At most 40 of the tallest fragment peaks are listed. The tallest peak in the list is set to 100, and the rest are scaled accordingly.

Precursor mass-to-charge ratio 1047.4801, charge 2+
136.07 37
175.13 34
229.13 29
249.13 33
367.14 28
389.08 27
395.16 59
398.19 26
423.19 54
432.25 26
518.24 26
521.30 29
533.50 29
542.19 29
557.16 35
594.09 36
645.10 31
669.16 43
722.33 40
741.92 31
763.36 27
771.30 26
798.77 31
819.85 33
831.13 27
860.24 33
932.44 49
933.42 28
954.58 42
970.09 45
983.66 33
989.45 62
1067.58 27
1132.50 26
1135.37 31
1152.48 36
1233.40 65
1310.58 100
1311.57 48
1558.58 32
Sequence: DSGYIFTGTYGSGENIAWR
Match probability: 0.90
Also possible: n/a
PTMs: none
Calculated monoisotopic mass: 2092.9490 Da
Precursor error: -1.6 ppm
Share of listed intensity explained: 42%
Bond coverage: 8 of 18
Measured neutral mass: 2092.946 Da
Annotation:
| m/z | ion |
|---|---|
| 136.07 | Imm-Y |
| 175.13 | y1 |
| 395.16 | a4 |
| 423.19 | b4 |
| 432.25 | y3 |
| 518.24 | b5-18 |
| 771.30 | y6-17 |
| 932.44 | y8 |
| 933.42 | y8 iso1 |
| 989.45 | y9 |
| 1152.48 | y10 |
| 1310.58 | y12 |
| 1311.57 | y12 iso1 |
| 1558.58 | y14 |

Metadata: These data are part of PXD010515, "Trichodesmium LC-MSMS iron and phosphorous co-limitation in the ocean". organism=Trichodesmium erythraeum IMS101. Proteolysis: trypsin. The spectra were recorded on Orbitrap Fusion. MS2 resolution: low (0.5 m/z tolerance).